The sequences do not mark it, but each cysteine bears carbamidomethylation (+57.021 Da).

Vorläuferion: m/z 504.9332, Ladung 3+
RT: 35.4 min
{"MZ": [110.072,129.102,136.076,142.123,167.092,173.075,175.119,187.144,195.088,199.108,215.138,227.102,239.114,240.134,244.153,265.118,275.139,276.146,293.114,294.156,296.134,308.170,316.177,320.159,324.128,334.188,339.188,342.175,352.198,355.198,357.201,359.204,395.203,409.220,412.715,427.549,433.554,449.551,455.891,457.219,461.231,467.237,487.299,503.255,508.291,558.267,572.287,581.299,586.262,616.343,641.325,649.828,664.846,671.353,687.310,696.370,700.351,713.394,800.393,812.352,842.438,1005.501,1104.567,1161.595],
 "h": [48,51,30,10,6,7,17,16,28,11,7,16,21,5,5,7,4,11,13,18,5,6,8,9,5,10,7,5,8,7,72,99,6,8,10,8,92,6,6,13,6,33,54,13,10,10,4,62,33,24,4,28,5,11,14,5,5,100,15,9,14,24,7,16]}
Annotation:
mz,ion
175.119,y1 +R
359.204,y3 +PS
487.299,y4 +K
244.153,y4^2
616.343,y5 +E
713.394,y6 +P
357.201,y6^2
842.438,y7 +E
1005.501,y8 +Y
503.255,y8^2
1104.567,y9 +V
1161.595,y10 +G
581.299,y10^2
649.828,y11^2 +H
433.554,y11^3
700.351,y12^2 +T
467.237,y12^3
215.138,b2 +IT
352.198,b3 +H
409.220,b4 +G
508.291,b5 +V
671.353,b6 +Y
800.393,b7 +E
342.175,y3-NH3
696.370,y6-NH3
412.715,y7-H2O^2
334.188,b3-H2O
187.144,a2
167.092,int(HG-CO)
195.088,int(HG)
199.108,int(EP-CO)
227.102,int(EP)
239.114,int(TH)
265.118,int(YE-CO)
293.114,int(YE)
294.156,int(HGV)
296.134,int(THG)
320.159,int(GVY)
355.198,int(PEK)
395.203,int(THGV)
457.219,int(HGVY)
110.072,Imm-H
136.076,Imm-Y
First choice: ITHGVYEPEKPSR, probability 0.99
Precursor error: +3.0 ppm; Matched intensity: 82%; Protein match: Fanconi anemia group M protein (FANCM, Q8IYD8); Residues whose order the peaks leave open: P11-S12

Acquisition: organism=Homo sapiens. Precursors were fragmented using HCD.